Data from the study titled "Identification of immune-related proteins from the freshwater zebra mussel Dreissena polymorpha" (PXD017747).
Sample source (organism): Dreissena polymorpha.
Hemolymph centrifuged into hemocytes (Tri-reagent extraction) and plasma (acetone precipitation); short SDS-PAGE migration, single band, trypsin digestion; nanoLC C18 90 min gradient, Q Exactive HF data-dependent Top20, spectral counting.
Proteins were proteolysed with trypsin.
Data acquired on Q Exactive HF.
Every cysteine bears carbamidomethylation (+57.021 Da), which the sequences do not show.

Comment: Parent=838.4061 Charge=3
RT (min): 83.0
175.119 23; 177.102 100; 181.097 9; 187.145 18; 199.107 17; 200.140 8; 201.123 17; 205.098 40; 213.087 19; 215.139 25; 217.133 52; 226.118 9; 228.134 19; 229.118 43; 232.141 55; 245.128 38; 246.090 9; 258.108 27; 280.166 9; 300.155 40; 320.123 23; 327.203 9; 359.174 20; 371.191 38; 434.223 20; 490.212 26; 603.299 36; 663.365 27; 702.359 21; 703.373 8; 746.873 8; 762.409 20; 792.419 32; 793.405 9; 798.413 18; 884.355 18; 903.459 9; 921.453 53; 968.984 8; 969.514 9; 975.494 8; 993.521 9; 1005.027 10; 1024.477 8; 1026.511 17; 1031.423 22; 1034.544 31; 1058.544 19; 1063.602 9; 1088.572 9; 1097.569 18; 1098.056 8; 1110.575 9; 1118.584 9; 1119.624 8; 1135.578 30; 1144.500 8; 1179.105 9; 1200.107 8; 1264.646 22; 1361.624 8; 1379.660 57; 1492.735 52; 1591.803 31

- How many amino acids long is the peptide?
  Residues: 22.

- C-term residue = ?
  K, lysine.

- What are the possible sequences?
  GFDPFMNLVIDETIEETKTGEK, probability 99%

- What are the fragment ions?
  177.102 (a2) | 1379.660 (y12) | 921.453 (y8) | 1492.735 (y13) | 217.133 (int(PF-CO)) | 229.118 (int(ID)) | 205.098 (b2) | 245.128 (int(PF)) | 603.299 (int(PFMNL)) | 792.419 (y7) | 1034.544 (y9) | 1591.803 (y14) | 1135.578 (y10) | 663.365 (y6) | 490.212 (int(PFMN)) | 215.139 (int(TI)) | 320.123 (b3) | 1264.646 (y11) | 359.174 (int(MNL)) | 434.223 (y4) | 228.134 (int(NL)) | 213.087 (int(DP)) | 1097.569 (y19 2+) | 187.145 (int(TI-CO)) | 201.123 (int(ID-CO)) | 903.459 (y8-H2O) | 246.090 (int(MN)) | 327.203 (int(NLV)) | 746.873 (y13 2+) | 1361.624 (b12-NH3) | 975.494 (y17 2+) | 200.140 (int(NL-CO))